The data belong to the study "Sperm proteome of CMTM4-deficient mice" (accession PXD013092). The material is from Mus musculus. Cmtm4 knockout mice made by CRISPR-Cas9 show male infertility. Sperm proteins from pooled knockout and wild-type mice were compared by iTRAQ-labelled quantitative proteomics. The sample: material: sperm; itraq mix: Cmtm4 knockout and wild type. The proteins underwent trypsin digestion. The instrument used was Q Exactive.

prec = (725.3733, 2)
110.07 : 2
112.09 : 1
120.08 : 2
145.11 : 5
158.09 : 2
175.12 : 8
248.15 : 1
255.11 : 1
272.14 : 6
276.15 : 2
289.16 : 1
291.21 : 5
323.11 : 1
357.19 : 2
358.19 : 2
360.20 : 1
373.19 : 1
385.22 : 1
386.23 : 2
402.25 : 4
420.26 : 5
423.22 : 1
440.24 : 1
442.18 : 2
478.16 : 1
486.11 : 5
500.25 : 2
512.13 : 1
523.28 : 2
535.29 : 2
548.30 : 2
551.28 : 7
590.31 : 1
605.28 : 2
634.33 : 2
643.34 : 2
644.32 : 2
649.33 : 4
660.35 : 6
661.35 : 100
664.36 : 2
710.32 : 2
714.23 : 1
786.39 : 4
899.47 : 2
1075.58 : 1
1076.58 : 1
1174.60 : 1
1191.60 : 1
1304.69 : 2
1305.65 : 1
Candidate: [+144.1021]-MFQLHNDEK[+144.1021] (99%)
Modifications: an iTRAQ 4-plex tag on the N-terminus and an iTRAQ 4-plex tag on K9
Molecular formula: C58[13C]6H100N16[15N]2O18S
Monoisotopic mass: 1448.7326 Da
Error: -0.4 ppm
Explained intensity: 23%
Bonds covered: 8 of 8
Measured neutral mass: 1448.732 Da
Assigned peaks: {"y1": 291.21, "y2": 420.26, "y3": 535.29, "y4": 649.33, "y5": 786.39, "y6": 899.47, "y8": 1174.60, "b1": 276.15, "b2": 423.22, "b3": 551.28, "b4": 664.36, "y2-H2O": 402.25, "a1": 248.15, "a3": 523.28, "immonium H": 110.07, "immonium F": 120.08, "whole tag": 145.11}